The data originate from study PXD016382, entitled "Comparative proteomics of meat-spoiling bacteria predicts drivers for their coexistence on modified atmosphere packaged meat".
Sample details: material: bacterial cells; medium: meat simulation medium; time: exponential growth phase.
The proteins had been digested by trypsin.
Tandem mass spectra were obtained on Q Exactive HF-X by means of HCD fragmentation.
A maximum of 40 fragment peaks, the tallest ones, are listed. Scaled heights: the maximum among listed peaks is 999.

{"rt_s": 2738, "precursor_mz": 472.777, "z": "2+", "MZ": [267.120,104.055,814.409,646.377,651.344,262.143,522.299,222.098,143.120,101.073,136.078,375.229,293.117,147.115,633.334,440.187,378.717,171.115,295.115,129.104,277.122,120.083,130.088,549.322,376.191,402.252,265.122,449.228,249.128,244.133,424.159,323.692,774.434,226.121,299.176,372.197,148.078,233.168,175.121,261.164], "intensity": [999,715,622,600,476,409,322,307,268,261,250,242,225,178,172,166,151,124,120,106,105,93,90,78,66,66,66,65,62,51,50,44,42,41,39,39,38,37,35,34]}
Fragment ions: y6 at 646.377; a2 at 143.120; immonium Q at 101.073; b2 at 171.115; immonium F at 120.083; y5 at 549.322; y4 at 402.252; y6^2 at 323.692; y7 at 774.434; b3 at 299.176; y1 at 175.121
Assignment: GLQPFGGIR, confident
PTMs: none
Molecular formula: C43H69N13O11
Bonds covered: 5 of 8
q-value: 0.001
Measured neutral mass: 943.539 Da
Order not shown by the fragments: G1-L2, G6-I8
Another precursor seems to contribute: MYEFLDK [z=2] - y1 at 147.115; y2 at 262.143; b2 at 295.115; y3 at 375.229; b3 at 424.159; y4 at 522.299; y5 at 651.344; y6 at 814.409